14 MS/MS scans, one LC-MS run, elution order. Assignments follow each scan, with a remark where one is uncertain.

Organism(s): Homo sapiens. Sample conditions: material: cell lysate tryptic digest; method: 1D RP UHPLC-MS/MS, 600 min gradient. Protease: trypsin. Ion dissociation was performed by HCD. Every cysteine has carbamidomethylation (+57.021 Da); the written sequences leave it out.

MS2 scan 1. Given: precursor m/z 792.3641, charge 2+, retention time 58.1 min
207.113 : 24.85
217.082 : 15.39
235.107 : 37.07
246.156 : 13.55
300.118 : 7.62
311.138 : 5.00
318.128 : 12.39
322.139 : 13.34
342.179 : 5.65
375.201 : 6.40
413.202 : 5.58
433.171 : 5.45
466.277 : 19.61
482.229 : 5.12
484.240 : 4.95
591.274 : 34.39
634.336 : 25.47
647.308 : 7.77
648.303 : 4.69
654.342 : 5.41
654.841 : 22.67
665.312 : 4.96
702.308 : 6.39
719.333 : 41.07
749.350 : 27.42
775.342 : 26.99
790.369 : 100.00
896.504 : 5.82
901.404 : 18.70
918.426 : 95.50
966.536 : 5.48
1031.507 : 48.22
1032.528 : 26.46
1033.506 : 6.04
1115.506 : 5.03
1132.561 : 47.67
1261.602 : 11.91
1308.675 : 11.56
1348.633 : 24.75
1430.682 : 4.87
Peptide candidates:
  YASETLQAQSEEAR as its M+1 isotope 0.90
Calculated mass: 1581.7271 Da | Bond coverage: 10 of 13
Annotated peaks: 246.156 [y2], 375.201 [y3], 591.274 [y5], 719.333 [y6], 790.369 [y7], 918.426 [y8], 1031.507 [y9], 1132.561 [y10], 1261.602 [y11], 1348.633 [y12], 235.107 [b2], 322.139 [b3], 665.312 [b6], 702.308 [y6-NH3], 901.404 [y8-NH3], 433.171 [b4-H2O], 647.308 [b6-H2O], 207.113 [a2], 217.082 [SE internal], 300.118 [SET-H2O internal], 318.128 [SET internal]

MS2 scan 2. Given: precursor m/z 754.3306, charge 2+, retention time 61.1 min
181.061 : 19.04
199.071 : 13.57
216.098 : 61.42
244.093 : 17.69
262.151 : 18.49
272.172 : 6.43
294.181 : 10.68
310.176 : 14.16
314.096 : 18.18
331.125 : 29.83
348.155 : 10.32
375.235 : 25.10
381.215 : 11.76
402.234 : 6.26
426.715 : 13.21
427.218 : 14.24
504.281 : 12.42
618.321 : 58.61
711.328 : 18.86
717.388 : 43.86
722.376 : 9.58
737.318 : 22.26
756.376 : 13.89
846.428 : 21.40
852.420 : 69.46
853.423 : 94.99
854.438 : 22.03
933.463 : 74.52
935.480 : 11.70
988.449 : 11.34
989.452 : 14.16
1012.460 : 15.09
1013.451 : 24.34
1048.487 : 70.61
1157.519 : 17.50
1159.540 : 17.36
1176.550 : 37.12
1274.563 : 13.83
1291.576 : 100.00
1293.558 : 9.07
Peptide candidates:
  SQDQDSEVNELSR as its M+1 isotope 0.90
Calculated mass: 1505.6594 Da | Bond coverage: 10 of 12
Annotated peaks: 262.151 [y2], 375.235 [y3], 504.281 [y4], 618.321 [y5], 717.388 [y6], 846.428 [y7], 933.463 [y8], 1048.487 [y9], 1176.550 [y10], 1291.576 [y11], 216.098 [b2], 331.125 [b3], 199.071 [b2-NH3], 314.096 [b3-NH3], 244.093 [QD internal]

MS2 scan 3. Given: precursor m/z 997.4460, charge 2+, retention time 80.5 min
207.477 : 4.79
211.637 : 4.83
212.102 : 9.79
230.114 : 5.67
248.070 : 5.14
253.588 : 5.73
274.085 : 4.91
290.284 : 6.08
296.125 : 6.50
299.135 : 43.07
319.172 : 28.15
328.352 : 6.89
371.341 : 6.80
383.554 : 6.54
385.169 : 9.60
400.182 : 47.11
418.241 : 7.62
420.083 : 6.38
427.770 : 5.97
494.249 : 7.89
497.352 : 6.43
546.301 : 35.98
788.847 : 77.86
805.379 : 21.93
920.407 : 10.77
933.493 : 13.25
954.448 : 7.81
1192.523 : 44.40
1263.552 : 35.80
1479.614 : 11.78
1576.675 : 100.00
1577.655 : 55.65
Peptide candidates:
  [Carbamyl]-SVSTPSEAGSQDSGDGAVGSR 0.99
Calculated mass: 1992.8621 Da | Bond coverage: 10 of 20
Annotated peaks: 319.172 [y3], 418.241 [y4], 546.301 [y6], 805.379 [y9], 920.407 [y10], 1192.523 [y13], 1263.552 [y14], 1479.614 [y16], 1576.675 [y17], 788.847 [y17^2], 230.114 [b2], 212.102 [b2-H2O], 299.135 [b3-H2O], 400.182 [b4-H2O], 385.169 [PSEA internal]

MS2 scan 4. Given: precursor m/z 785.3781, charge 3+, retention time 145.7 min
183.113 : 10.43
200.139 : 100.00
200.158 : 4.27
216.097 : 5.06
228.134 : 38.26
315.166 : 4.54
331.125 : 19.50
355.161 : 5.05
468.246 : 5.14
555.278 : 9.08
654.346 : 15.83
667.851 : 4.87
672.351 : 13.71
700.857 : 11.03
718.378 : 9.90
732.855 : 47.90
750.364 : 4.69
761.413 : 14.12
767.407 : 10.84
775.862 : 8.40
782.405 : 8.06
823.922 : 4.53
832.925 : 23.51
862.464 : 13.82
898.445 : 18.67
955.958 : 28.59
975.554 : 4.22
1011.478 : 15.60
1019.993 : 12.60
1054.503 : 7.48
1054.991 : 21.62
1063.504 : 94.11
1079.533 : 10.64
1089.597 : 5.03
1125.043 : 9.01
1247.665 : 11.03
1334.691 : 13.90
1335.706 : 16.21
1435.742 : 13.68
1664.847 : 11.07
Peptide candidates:
  NISQDMTQTSGTNLTSEELRK as its M+1 isotope 0.90
Calculated mass: 2352.1227 Da | Bond coverage: 13 of 20
Annotated peaks: 761.413 [y6], 862.464 [y7], 975.554 [y8], 1089.597 [y9], 1247.665 [y11], 1334.691 [y12], 667.851 [y12^2], 1435.742 [y13], 718.378 [y13^2], 782.405 [y14^2], 1664.847 [y15], 832.925 [y15^2], 898.445 [y16^2], 955.958 [y17^2], 1019.993 [y18^2], 1063.504 [y19^2], 228.134 [b2], 315.166 [b3], 823.922 [y15-H2O^2], 1011.478 [y18-NH3^2], 1054.503 [y19-H2O^2], 1054.991 [y19-NH3^2], 200.139 [a2], 216.097 [SQ internal], 331.125 [SQD internal]

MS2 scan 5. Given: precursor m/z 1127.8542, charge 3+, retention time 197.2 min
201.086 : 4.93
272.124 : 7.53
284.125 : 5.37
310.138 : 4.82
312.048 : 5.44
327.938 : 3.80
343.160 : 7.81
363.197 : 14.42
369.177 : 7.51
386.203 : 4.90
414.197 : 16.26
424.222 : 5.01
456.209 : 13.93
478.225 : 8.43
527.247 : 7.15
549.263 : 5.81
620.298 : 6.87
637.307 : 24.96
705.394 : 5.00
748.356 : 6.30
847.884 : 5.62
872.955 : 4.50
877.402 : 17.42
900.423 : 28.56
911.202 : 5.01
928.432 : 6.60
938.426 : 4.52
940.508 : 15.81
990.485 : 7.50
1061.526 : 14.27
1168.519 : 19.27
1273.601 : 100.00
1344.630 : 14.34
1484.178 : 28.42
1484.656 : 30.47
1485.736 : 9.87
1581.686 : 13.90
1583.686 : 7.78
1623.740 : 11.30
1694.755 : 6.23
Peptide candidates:
  AAEAAPPTQEAQGETEPTEQAPDALEQAADTSR as its M+1 isotope 0.90
Calculated mass: 3379.5288 Da | Bond coverage: 14 of 32
Annotated peaks: 363.197 [y3], 478.225 [y4], 549.263 [y5], 620.298 [y6], 748.356 [y7], 877.402 [y8], 990.485 [y9], 1061.526 [y10], 1273.601 [y12], 637.307 [y12^2], 1344.630 [y13], 900.423 [y17^2], 1484.178 [y28^2], 272.124 [b3], 343.160 [b4], 414.197 [b5], 1581.686 [b16], 386.203 [a5], 201.086 [AE internal], 284.125 [APD internal], 369.177 [EAAP internal], 456.209 [PTQE internal], 527.247 [PTQEA internal]

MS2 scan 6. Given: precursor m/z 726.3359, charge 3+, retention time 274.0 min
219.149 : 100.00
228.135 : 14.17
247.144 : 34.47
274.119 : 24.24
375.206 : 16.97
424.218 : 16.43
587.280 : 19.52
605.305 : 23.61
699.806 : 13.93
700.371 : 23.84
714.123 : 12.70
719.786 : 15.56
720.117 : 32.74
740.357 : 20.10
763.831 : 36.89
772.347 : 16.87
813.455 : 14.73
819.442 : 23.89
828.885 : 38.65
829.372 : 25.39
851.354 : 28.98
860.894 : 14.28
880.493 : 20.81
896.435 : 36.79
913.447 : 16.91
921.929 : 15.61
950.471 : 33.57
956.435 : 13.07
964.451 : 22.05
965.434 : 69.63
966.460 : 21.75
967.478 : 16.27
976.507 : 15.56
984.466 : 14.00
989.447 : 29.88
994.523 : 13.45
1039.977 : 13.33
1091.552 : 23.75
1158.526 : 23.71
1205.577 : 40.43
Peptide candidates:
  VFSWLQQEGHLSEEEMAR as its M+1 isotope 0.90
Calculated mass: 2175.0055 Da | Bond coverage: 7 of 17
Annotated peaks: 851.354 [y7], 964.451 [y8], 1158.526 [y10], 772.347 [y13^2], 828.885 [y14^2], 921.929 [y15^2], 965.434 [y16^2], 247.144 [b2], 699.806 [y12-NH3^2], 763.831 [y13-NH3^2], 956.435 [y16-H2O^2], 219.149 [a2], 274.119 [SW internal]

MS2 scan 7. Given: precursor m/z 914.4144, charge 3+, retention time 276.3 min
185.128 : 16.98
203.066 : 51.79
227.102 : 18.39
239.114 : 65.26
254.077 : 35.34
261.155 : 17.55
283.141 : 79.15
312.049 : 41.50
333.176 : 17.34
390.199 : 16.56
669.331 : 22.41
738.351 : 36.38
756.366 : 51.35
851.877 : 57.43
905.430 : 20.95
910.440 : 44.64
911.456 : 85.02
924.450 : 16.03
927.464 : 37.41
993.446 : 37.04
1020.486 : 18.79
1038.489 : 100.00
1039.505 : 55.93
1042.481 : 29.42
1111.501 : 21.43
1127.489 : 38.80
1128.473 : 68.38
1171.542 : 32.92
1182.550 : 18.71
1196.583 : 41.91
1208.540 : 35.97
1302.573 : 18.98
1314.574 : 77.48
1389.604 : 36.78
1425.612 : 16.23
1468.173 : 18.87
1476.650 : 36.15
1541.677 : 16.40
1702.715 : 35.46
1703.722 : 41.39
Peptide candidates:
  HTSPVFSPANPESSMEDCLAHLGEK as its M+1 isotope 0.55
  HTSPVFSPAN[Deamidated]PESSMEDCLAHLGEK 0.35
Annotated peaks under the best match: 333.176 [y3], 927.464 [y8], 1042.481 [y9], 1171.542 [y10], 1302.573 [y11], 1389.604 [y12], 1476.650 [y13], 1702.715 [y15], 851.877 [y15^2], 239.114 [b2], 669.331 [b6], 756.366 [b7], 924.450 [b9], 1038.489 [b10], 910.440 [y8-NH3], 738.351 [b7-H2O], 1020.486 [b10-H2O], 185.128 [LA internal], 227.102 [PE internal], 283.141 [PAN internal], 1703.722 [y15 iso1]

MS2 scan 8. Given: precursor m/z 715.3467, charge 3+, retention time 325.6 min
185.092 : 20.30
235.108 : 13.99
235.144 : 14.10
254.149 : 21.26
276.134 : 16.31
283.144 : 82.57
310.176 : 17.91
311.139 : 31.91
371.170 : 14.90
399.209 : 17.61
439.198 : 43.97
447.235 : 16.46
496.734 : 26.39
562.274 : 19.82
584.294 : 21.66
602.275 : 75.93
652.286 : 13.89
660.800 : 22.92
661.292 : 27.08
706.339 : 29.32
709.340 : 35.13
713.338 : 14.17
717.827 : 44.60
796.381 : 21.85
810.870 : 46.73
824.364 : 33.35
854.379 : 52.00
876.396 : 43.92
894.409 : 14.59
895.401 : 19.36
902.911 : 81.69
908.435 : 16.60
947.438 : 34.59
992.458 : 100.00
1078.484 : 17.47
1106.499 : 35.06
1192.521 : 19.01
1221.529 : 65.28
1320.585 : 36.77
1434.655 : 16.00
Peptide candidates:
  YFQIGTIVDNPADFYHSR as its M+1 isotope 0.90
Calculated mass: 2142.0171 Da | Bond coverage: 12 of 17
Annotated peaks: 399.209 [y3], 562.274 [y4], 709.340 [y5], 824.364 [y6], 895.401 [y7], 992.458 [y8], 496.734 [y8^2], 1106.499 [y9], 1221.529 [y10], 1320.585 [y11], 660.800 [y11^2], 796.381 [y14^2], 311.139 [b2], 439.198 [b3], 652.286 [y11-NH3^2], 908.435 [y16-NH3^2], 283.144 [a2], 276.134 [FQ internal]

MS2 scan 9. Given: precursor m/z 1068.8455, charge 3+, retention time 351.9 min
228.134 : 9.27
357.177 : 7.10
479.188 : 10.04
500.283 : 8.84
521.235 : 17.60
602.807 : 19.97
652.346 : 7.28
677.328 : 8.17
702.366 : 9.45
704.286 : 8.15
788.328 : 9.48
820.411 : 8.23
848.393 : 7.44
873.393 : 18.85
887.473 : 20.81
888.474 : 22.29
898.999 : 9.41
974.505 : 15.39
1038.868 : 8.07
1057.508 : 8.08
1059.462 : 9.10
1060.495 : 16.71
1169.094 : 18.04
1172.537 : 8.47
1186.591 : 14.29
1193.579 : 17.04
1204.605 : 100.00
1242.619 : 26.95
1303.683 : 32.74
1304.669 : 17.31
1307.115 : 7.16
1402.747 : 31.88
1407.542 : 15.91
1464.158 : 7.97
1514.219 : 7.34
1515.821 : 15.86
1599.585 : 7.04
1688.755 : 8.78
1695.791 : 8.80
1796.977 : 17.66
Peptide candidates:
  INSN[Deamidated]YEFCDTYPAIIVVPTSVKDDDLSK 0.60
  INSNYEFCDTYPAIIVVPTSVKDDDLSK as its M+1 isotope 0.25
  other 0.15
Annotated peaks under the best match: 820.411 [y7], 1204.605 [y11], 602.807 [y11^2], 1303.683 [y12], 652.346 [y12^2], 1402.747 [y13], 1515.821 [y14], 1796.977 [y17], 898.999 [y17^2], 228.134 [b2], 1186.591 [y11-H2O], 704.286 [b6-H2O]

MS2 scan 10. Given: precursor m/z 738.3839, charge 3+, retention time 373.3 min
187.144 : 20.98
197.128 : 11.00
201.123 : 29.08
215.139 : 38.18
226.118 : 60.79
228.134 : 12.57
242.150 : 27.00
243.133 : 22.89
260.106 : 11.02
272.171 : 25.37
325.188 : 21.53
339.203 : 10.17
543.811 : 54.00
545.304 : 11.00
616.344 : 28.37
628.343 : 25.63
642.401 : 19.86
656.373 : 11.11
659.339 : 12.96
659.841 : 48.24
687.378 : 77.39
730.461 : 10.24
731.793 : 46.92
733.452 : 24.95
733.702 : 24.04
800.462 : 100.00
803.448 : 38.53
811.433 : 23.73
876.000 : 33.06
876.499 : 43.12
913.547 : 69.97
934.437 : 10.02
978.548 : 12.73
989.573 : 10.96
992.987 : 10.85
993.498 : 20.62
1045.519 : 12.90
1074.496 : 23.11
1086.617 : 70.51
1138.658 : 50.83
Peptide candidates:
  QLTVQMMQNPQILAALQER as its M+1 isotope 0.30
  QLTVQ[Deamidated]MMQNPQILAALQER 0.20
  QLTVQMMQN[Deamidated]PQILAALQER 0.20
  QLTVQMMQ[Deamidated]NPQILAALQER 0.15
  other 0.15
Annotated peaks under the best match: 545.304 [y4], 616.344 [y5], 687.378 [y6], 800.462 [y7], 913.547 [y8], 1138.658 [y10], 242.150 [b2], 325.188 [b3-H2O], 339.203 [PQI internal]

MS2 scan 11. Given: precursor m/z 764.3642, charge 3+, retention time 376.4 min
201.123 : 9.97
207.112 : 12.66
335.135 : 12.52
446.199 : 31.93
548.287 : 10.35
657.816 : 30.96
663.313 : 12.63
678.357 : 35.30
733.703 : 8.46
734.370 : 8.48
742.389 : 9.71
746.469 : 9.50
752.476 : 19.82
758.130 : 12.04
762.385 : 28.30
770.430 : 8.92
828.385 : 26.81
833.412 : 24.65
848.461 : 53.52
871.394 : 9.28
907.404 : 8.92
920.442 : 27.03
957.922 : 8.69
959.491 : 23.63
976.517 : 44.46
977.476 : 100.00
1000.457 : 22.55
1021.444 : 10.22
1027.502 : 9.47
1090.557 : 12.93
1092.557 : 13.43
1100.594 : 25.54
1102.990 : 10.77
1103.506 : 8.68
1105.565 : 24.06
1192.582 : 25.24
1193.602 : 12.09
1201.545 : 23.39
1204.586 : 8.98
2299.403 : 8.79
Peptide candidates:
  RSSDPLGDTASNLGSAVDELMR 0.90
Calculated mass: 2290.0859 Da | Bond coverage: 11 of 21
Annotated peaks: 548.287 [y4], 663.313 [y5], 762.385 [y6], 833.412 [y7], 920.442 [y8], 977.476 [y9], 1090.557 [y10], 1204.586 [y11], 446.199 [b4], 828.385 [b8], 1000.457 [b10], 1201.545 [b12], 657.816 [b13^2]

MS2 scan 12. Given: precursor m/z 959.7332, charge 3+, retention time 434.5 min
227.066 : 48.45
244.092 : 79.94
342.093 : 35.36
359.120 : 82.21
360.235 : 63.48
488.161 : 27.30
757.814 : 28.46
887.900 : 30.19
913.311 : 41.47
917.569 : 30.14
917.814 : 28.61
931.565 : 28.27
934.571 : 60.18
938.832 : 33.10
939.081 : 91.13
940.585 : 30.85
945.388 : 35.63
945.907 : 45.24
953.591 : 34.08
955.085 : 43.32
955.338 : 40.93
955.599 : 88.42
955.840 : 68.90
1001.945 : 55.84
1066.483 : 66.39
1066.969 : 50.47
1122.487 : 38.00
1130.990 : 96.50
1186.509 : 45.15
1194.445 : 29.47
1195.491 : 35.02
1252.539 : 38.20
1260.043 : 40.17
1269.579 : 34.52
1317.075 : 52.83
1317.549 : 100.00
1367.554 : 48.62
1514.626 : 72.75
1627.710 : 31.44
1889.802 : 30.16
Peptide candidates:
  DQDEQ[Deamidated]EELDFLFDEEMEQMDGRK 0.90
  DQDEQEELDFLFDEEMEQMDGRK as its M+1 isotope 0.10
Calculated mass: 2876.1641 Da | Bond coverage: 12 of 22
Annotated peaks under the best match: 360.235 [y3], 1252.539 [y10], 1367.554 [y11], 1514.626 [y12], 757.814 [y12^2], 1627.710 [y13], 887.900 [y14^2], 1889.802 [y15], 1001.945 [y16^2], 1130.990 [y18^2], 1260.043 [y20^2], 1317.549 [y21^2], 244.092 [b2], 359.120 [b3], 488.161 [b4], 1122.487 [y18-NH3^2], 1186.509 [y19-H2O^2], 227.066 [b2-NH3], 342.093 [b3-NH3]

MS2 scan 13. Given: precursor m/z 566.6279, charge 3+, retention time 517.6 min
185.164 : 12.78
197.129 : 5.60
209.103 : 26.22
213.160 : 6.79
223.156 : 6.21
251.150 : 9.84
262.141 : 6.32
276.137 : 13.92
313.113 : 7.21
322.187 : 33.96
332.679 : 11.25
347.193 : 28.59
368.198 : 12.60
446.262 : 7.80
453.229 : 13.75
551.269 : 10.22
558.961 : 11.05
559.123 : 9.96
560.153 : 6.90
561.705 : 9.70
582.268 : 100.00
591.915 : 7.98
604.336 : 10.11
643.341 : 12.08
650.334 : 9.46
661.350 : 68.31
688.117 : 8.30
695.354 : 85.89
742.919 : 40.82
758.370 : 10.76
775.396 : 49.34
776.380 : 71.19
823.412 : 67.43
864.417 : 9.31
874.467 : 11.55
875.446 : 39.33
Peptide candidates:
  AHLMEIQVN[Deamidated]GGTVAEK 0.70
  AHLMEIQVNGGTVAEK as its M+1 isotope 0.25
Annotated peaks under the best match: 347.193 [y3], 446.262 [y4], 604.336 [y6], 661.350 [y7], 776.380 [y8], 875.446 [y9], 209.103 [b2], 322.187 [b3], 453.229 [b4], 582.268 [b5], 695.354 [b6], 823.412 [b7], 643.341 [y7-H2O], 758.370 [y8-H2O], 223.156 [HL-CO internal], 251.150 [HL internal]

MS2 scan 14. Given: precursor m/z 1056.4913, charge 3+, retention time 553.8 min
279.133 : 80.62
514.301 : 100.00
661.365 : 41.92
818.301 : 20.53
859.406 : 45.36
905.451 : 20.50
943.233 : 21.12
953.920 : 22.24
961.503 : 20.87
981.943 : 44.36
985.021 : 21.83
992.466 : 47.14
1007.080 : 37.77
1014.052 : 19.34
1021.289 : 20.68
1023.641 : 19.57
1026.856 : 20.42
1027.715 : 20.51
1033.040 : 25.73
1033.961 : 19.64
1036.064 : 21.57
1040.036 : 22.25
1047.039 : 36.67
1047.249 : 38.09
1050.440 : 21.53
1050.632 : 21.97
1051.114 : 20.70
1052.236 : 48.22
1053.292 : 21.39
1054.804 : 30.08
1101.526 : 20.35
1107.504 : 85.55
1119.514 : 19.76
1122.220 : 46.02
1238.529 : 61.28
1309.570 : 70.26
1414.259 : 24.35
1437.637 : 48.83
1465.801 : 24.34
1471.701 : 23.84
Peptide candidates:
  ALESSEELLETAN[Deamidated]QTLQAMDSEDFPQAAK 0.50
  ALESSEELLETANQ[Deamidated]TLQAMDSEDFPQAAK 0.30
  ALESSEELLETANQTLQAMDSEDFPQAAK as its M+1 isotope 0.05
Annotated peaks under the best match: 514.301 [y5], 661.365 [y6], 905.451 [y8], 992.466 [y9], 1107.504 [y10], 1238.529 [y11], 1309.570 [y12], 1437.637 [y13], 1033.961 [y19^2], 859.406 [b8], 1101.526 [b10]